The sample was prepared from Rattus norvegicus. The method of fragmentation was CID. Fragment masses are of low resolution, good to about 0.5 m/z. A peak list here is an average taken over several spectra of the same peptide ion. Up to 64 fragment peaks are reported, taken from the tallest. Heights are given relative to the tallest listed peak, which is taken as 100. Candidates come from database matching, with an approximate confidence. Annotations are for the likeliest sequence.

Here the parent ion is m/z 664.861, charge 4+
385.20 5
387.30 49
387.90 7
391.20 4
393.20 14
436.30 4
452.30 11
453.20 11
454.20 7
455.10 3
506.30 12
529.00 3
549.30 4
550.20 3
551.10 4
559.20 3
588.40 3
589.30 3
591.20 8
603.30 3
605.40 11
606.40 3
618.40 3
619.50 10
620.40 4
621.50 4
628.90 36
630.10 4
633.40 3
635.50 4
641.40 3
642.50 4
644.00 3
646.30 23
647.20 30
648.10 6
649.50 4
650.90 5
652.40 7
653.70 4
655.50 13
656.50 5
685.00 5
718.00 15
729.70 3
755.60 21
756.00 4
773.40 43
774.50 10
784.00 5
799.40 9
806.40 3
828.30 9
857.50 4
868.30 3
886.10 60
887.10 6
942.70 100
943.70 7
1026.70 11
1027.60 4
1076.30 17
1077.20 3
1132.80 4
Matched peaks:
* 942.70 = b16^2
* 886.10 = b15^2
* 387.30 = y7^2
* 773.40 = y7
* 628.90 = b16^3
* 755.60 = b20^3
* 1076.30 = b19^2
* 393.20 = y3
* 506.30 = y4
* 1026.70 = b18^2
* 605.40 = y5
* 619.50 = y11^2
* 774.50 = y7+i
* 828.30 = b22^3
* 799.40 = b21^3
* 784.00 = b13^2
* 857.50 = b14^2
* 1132.80 = b20^2
* 606.40 = y5+i
First choice: KKELLLDMFSDVFFGIPAVLMSR - 99%
Calculated monoisotopic mass: 2655.4168 Da; Share of listed intensity explained: 61%; Source protein: Carboxylesterase 1C (Ces1c, P10959); Species: Rattus norvegicus